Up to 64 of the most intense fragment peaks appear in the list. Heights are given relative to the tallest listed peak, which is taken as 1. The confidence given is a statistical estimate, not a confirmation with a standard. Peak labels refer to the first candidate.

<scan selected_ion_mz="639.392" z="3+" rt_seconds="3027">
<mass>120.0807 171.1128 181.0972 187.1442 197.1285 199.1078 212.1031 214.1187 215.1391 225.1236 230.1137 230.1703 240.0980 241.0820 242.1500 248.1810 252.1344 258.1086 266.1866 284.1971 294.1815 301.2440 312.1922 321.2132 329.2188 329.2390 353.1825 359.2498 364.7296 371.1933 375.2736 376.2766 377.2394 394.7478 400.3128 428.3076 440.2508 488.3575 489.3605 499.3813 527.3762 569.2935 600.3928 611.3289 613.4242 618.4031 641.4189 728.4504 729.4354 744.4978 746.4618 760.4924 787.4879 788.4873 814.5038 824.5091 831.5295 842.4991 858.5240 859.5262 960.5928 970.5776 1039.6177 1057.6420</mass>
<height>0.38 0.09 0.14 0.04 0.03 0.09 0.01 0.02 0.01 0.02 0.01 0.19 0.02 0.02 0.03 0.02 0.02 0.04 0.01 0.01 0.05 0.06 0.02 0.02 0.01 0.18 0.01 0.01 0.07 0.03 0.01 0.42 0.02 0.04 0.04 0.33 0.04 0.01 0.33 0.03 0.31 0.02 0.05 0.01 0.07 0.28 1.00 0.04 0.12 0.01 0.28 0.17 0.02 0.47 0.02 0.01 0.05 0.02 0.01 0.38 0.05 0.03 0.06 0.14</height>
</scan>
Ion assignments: y1 376.2766; y2 489.3605; y3 618.4031; y4 746.4618; y6 960.5928; b1 329.2390; b2 428.3076; b3 527.3762; b4 641.4189; b5 788.4873; b6 859.5262; y1-NH3 359.2498; y3-H2O 600.3928; y4-H2O 728.4504; y4-NH3 729.4354; y4-H2O++ 364.7296; b6-NH3 842.4991; b8-H2O 1039.6177; a1 301.2440; a2 400.3128; a3 499.3813; a4 613.4242; a5 760.4924; a6 831.5295; int PT-CO 171.1128; int PT-H2O 181.0972; int TI-CO 187.1442; int TI-H2O 197.1285; int PT 199.1078; int VN 214.1187; int TI 215.1391; int QE-CO 230.1137; int QE-H2O 240.0980; int IQ 242.1500; int QE 258.1086; int PTI-H2O 294.1815; int PTI 312.1922; int IQE-H2O 353.1825; int IQE 371.1933; int PTIQ 440.2508; int PTIQE 569.2935; imm. F 120.0807; whole tag 230.1703
Match: [TMT6plex]-VVVNFAPTIQEIK[TMT6plex], very strong
Backbone bonds with an ion: 11 of 12 | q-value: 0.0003 | Species: Rattus norvegicus

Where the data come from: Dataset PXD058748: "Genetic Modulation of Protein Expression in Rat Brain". Origin (species): Rattus norvegicus. Conditions of this sample: material: whole brain. The proteins underwent trypsin digestion. Acquisition details: instrument Orbitrap Fusion, fragmentation HCD.